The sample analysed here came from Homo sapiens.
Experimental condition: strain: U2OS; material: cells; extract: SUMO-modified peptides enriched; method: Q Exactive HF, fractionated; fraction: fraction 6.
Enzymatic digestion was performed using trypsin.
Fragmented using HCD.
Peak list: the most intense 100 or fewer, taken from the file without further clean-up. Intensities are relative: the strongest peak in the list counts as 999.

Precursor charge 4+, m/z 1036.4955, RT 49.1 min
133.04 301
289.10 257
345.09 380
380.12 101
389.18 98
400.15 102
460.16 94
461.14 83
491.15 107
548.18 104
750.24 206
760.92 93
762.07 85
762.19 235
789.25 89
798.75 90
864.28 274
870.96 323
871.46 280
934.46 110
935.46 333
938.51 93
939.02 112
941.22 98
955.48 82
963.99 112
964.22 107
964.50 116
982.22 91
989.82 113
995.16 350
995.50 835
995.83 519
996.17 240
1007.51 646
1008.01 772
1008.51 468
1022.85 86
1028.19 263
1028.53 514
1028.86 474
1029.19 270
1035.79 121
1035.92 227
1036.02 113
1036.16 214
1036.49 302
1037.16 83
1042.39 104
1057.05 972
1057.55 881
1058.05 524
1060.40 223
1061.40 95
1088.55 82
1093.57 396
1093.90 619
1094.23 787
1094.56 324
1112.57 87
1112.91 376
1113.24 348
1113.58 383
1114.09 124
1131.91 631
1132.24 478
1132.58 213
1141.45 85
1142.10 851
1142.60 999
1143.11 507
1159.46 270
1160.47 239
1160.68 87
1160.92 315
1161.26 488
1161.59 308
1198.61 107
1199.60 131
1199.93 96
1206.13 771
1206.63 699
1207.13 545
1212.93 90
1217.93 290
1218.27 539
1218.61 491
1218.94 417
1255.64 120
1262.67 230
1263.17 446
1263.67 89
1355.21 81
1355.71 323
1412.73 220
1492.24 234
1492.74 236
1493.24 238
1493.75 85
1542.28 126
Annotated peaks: 760.92: y13++; 870.96: y15++; 963.99: y16++; 1007.51: y17++; 1057.05: y18++; 1142.10: y20++; 1206.13: y21++; 1262.67: y22++; 1355.21: y24++; 1492.24: y26++; 995.16: y26+++; 1028.19: y27+++; 1093.57: y29+++; 1112.57: y30+++; 1217.93: y34+++; 491.15: b4; 548.18: b5; 750.24: b7; 864.28: b9; 1060.40: b11; 1159.46: b12; 955.48: y16-NH3++; 345.09: b3-H2O; 789.25: b8-H2O; 1042.39: b11-H2O; 1141.45: b12-H2O; 289.10: int C[+57.0215]Q; 460.16: int C[+57.0215]NGQ; 461.14: int C[+57.0215]QGD; 133.04: imm C(cam); 871.46: y15++ 13C; 964.50: y16++ 13C; 995.50: y26+++ 13C; 995.83: y26+++ 13C2; 996.17: y26+++ 13C3; 1008.01: y17++ 13C; 1008.51: y17++ 13C2; 1028.53: y27+++ 13C; 1028.86: y27+++ 13C2; 1029.19: y27+++ 13C3; 1057.55: y18++ 13C; 1058.05: y18++ 13C2; 1061.40: b11 13C; 1093.90: y29+++ 13C; 1094.23: y29+++ 13C2; 1094.56: y29+++ 13C3; 1112.91: y30+++ 13C; 1113.24: y30+++ 13C2; 1113.58: y30+++ 13C3; 1142.60: y20++ 13C; 1143.11: y20++ 13C2; 1160.47: b12 13C; 1206.63: y21++ 13C; 1207.13: y21++ 13C2; 1218.27: y34+++ 13C; 1218.61: y34+++ 13C2; 1218.94: y34+++ 13C3; 1263.17: y22++ 13C; 1263.67: y22++ 13C2; 1355.71: y24++ 13C; 1492.74: y26++ 13C; 1493.24: y26++ 13C2; 1493.75: y26++ 13C3
ID: DSC[+57.0215]QGDSGGPVVC[+57.0215]NGQLQGIVSWGYGC[+57.0215]AQKRRPGVYTK with an M+1 precursor (prob. 45%); else DSC[+57.0215]QGDSGGPVVC[+57.0215]N[+0.9840]GQLQGIVSWGYGC[+57.0215]AQKRRPGVYTK (prob. 35%); else DSC[+57.0215]QGDSGGPVVC[+57.0215]NGQ[+0.9840]LQGIVSWGYGC[+57.0215]AQKRRPGVYTK (prob. 10%)
Protein: Putative trypsin-6 (PRSS3P2, Q8NHM4)
Position in protein: 194-231
Species: Homo sapiens
Precursor neutral mass: 4141.953 Da (M+1 peak)